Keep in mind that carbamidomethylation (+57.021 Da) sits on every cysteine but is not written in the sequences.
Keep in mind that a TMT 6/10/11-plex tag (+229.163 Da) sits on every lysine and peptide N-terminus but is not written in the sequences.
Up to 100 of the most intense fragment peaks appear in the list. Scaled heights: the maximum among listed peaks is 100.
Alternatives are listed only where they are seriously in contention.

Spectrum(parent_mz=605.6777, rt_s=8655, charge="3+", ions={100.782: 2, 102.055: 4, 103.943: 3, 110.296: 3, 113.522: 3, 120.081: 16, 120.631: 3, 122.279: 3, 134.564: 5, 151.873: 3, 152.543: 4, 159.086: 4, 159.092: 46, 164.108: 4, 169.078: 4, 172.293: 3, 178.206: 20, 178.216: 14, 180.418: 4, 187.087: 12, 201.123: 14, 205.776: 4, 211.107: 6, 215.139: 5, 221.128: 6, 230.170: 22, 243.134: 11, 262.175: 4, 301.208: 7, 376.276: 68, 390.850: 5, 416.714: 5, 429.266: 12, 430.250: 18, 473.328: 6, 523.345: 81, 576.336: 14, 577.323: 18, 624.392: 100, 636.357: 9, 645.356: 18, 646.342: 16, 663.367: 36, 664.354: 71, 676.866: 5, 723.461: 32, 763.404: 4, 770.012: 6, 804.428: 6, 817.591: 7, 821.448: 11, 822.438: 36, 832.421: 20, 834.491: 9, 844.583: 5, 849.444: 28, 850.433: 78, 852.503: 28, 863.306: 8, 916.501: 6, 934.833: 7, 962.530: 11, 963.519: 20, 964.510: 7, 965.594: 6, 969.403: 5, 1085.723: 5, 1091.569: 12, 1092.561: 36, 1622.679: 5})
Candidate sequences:
- AQ[+0.9840]FSWIEVTFK (prob. 80%)
- other (prob. 20%)
Neutral mass: 1814.011 Da
Interpreted peaks: 102.055 Imm-E | 120.081 Imm-F | 159.092 Imm-W | 201.123 int. VT | 215.139 int. IE-CO | 230.170 whole tag | 243.134 int. IE | 262.175 y2 2+ | 301.208 b1 | 376.276 y1 | 430.250 b2 | 523.345 y2 | 576.336 y7 2+ | 577.323 b3 | 624.392 y3 | 636.357 a4 | 646.342 b4-H2O | 664.354 b4 | 723.461 y4 | 822.438 a5 | 832.421 b5-H2O | 834.491 y5-H2O | 850.433 b5 | 852.503 y5 | 963.519 b6 | 965.594 y6 | 1092.561 b7

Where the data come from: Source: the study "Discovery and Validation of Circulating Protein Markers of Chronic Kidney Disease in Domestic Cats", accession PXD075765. The material is from Felis catus. Proteolytic enzyme: trypsin. The instrument in this experiment was Orbitrap Fusion Lumos.